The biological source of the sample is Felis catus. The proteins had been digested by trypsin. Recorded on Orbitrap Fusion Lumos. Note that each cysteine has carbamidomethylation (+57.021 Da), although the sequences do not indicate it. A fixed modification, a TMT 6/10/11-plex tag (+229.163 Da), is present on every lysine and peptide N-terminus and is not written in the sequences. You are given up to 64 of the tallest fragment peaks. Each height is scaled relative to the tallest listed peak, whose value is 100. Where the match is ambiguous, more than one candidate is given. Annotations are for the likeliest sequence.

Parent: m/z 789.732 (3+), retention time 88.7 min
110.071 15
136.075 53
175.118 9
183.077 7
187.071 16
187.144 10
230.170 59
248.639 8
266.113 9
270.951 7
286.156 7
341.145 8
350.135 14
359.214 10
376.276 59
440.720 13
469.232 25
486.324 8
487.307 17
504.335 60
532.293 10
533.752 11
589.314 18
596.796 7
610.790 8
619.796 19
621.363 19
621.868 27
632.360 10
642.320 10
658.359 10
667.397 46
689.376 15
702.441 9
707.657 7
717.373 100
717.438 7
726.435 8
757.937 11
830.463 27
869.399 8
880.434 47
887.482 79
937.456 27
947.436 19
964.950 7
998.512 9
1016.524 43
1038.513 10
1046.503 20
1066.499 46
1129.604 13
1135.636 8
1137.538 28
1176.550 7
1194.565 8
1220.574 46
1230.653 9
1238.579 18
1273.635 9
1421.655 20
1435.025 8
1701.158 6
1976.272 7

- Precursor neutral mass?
  Mass (neutral) 2366.174 Da, computed as (m/z − 1.00728) × 3.

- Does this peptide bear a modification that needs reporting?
  Negative.

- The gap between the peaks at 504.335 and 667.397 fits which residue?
  Delta = 163.062; match: tyrosine (Y) (residue mass 163.063).

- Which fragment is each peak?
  {"376.276": "y(1)", "504.335": "y(2)", "667.397": "y(3)", "830.463": "y(4)", "887.482": "y(5)", "1016.524": "y(6)", "1129.604": "y(7)", "1230.653": "y(8)", "532.293": "b(3)", "589.314": "b(4)", "717.373": "b(5)", "880.434": "b(6)", "937.456": "b(7)", "1066.499": "b(8)", "1137.538": "b(9)", "1238.579": "b(10)", "486.324": "y(2)-H2O", "487.307": "y(2)-NH3", "998.512": "y(6)-H2O", "1220.574": "b(10)-H2O", "689.376": "a(5)", "187.071": "int(GE)", "350.135": "int(YGE)", "136.075": "Imm-Y", "230.170": "whole tag"}

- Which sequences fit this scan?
  #1 NTSGQYGEATLEGYYQK	0.99
Likely also present: EGIECEVINMR, charge 2, m/z 789.90; its peaks: y(1) 175.118, b(4) 658.359, b(6) 947.436, b(7) 1046.503, b(9) 1273.635